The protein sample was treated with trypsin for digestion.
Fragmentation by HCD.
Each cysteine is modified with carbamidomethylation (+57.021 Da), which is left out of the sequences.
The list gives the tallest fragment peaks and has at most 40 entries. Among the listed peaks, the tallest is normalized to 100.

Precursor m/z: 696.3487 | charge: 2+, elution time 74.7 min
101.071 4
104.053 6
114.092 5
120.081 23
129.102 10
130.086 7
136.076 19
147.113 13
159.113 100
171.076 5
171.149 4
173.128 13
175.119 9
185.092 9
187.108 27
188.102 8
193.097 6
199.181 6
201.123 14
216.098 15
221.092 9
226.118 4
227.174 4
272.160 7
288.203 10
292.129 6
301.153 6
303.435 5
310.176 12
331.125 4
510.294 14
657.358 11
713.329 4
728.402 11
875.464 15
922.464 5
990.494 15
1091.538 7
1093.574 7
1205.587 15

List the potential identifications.
SVNTDFAFSLYK
Chance of being right: 0.99

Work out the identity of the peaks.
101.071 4 n/a
104.053 6 n/a
114.092 5 n/a
120.081 23 Imm-F
129.102 10 y1-H2O
130.086 7 y1-NH3
136.076 19 Imm-Y
147.113 13 y1
159.113 100 a2
171.076 5 n/a
171.149 4 n/a
173.128 13 internal-SL-CO
175.119 9 n/a
185.092 9 n/a
187.108 27 b2
188.102 8 internal-NT-CO
193.097 6 n/a
199.181 6 n/a
201.123 14 internal-SL
216.098 15 internal-NT
221.092 9 n/a
226.118 4 n/a
227.174 4 n/a
272.160 7 n/a
288.203 10 n/a
292.129 6 n/a
301.153 6 b3
303.435 5 n/a
310.176 12 y2
331.125 4 internal-NTD
510.294 14 y4
657.358 11 y5
713.329 4 n/a
728.402 11 y6
875.464 15 y7
922.464 5 n/a
990.494 15 y8
1091.538 7 y9
1093.574 7 n/a
1205.587 15 y10

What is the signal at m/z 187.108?
Peak at m/z 187.108, assigned b2: the first 2 residues (SV), charge 1+.

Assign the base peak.
The ion a2 accounts for m/z 159.113: the first 2 residues (SV), charge 1+, minus CO.

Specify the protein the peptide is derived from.
Serine protease inhibitor A3K (Serpina3k, P07759, Mus musculus), residues 50 to 61.